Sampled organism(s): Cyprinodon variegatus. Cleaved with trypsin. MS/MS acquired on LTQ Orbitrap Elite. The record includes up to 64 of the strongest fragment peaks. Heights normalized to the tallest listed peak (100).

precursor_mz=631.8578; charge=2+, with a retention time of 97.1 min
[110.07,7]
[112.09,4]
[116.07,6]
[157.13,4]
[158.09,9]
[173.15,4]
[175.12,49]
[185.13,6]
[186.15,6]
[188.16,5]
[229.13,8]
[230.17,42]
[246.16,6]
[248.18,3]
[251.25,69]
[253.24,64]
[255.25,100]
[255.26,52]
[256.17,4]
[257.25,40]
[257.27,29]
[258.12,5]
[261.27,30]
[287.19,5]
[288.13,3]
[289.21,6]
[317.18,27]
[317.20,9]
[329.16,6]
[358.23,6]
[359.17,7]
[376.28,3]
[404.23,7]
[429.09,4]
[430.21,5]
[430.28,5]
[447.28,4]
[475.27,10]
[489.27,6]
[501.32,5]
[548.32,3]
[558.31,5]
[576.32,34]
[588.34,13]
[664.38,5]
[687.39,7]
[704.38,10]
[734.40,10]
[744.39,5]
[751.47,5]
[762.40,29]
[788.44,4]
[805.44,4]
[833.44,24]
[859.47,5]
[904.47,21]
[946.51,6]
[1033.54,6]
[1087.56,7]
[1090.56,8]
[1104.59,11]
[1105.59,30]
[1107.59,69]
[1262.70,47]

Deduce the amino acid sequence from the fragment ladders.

Neutral precursor mass: 1261.701 Da, from m/z 631.8578 at charge 2+.

y fragments, read from the C-terminus, starting with one water and one proton (19.018):
y1 175.12: +156.10 = R
y2 246.16: +71.04 = A
y4 430.28: +184.12 = a gap, perhaps A + L/I
y5 501.32: +71.04 = A
y6 687.39: +186.07 = W
y7 788.44: +101.05 = T
y8 859.47: +71.03 = A
y9 946.51: +87.04 = S
From the last y ion to the intact peptide (MH+): 316.20 = S with the terminal +229.16

Start at 1.007 (a proton) and follow the b series from the N-terminus:
b1 317.20: +316.19 = S with the terminal +229.16
b2 404.23: +87.03 = S
b3 475.27: +71.04 = A
b4 576.32: +101.05 = T
b5 762.40: +186.08 = W
b6 833.44: +71.04 = A
b7 904.47: +71.03 = A
MH+ minus water minus the last b ion: 340.23 = a gap, left open

b 904.47 plus y 246.16 differs from the neutral mass plus two protons by 113.09 = L/I

The matched peptide is [+229.1629]-SSATWAALAR, calculated mass 1261.698 Da. Telling L from I takes more than these masses.

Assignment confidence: 99%
Marked peaks: 112.09 immonium R-17 | 158.09 y1-17 | 175.12 y1 | 229.13 y2-17 | 230.17 intact tag | 246.16 y2 | 256.17 int(AAL) | 289.21 a1 | 317.20 b1 | 329.16 int(WAA) | 359.17 int(ATW) | 404.23 b2 | 430.21 int(ATWA) | 430.28 y4 | 447.28 a3 | 475.27 b3 | 501.32 y5 | 548.32 a4 | 558.31 b4-18 | 576.32 b4 | 687.39 y6 | 734.40 a5 | 744.39 b5-18 | 762.40 b5 | 788.44 y7 | 805.44 a6 | 833.44 b6 | 859.47 y8 | 904.47 b7 | 946.51 y9 | 1262.70 precursor